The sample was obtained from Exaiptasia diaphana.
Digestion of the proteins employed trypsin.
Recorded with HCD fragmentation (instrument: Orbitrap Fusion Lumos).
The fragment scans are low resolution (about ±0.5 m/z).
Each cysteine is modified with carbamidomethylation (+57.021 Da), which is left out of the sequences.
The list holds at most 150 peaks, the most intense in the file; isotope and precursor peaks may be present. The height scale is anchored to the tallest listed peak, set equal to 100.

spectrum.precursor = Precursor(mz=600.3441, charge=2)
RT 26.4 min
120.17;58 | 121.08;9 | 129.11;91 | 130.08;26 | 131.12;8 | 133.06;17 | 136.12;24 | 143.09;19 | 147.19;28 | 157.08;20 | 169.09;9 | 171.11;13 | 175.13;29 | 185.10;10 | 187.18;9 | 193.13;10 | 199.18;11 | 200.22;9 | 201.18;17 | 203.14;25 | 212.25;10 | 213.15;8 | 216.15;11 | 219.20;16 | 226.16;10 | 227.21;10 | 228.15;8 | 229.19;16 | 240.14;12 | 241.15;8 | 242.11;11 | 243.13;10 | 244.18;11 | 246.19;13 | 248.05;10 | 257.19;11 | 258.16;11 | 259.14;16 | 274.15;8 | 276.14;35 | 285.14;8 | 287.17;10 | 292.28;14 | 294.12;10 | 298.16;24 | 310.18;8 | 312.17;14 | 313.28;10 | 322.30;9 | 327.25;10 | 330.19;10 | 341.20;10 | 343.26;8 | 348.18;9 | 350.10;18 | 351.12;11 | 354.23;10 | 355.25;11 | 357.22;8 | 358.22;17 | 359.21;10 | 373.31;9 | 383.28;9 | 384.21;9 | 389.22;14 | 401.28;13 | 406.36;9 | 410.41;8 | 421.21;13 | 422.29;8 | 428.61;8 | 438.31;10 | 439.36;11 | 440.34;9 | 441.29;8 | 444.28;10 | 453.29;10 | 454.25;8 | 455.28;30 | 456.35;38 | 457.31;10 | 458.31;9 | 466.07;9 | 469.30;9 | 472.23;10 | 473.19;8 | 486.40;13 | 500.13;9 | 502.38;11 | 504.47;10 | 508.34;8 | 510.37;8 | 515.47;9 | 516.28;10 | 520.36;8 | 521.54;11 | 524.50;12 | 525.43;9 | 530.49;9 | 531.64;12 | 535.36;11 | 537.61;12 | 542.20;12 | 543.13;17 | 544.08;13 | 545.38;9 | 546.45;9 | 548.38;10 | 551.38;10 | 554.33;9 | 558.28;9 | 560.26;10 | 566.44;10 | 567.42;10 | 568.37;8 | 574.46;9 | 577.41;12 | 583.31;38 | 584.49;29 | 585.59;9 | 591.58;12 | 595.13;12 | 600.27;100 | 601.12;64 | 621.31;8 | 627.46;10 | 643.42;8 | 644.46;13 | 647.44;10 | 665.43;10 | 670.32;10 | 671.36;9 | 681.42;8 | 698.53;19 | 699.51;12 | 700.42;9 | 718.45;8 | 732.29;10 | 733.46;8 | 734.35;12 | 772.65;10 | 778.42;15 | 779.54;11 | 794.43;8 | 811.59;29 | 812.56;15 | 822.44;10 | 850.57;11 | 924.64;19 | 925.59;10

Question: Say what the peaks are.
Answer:
147.19 y1 +K
246.19 y2 +V
456.35 y4 +PL
584.49 y5 +K
698.53 y6 +N
811.59 y7 +I
924.64 y8 +I
276.14 b2 +DC
389.22 b3 +I
502.38 b4 +I
129.11 y1-H2O
591.58 precursor-H2O^2
457.31 y4 M+1
585.59 y5 M+1
812.56 y7 M+1
925.59 y8 M+1

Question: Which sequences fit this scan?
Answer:
- DCIINKPLVK 99%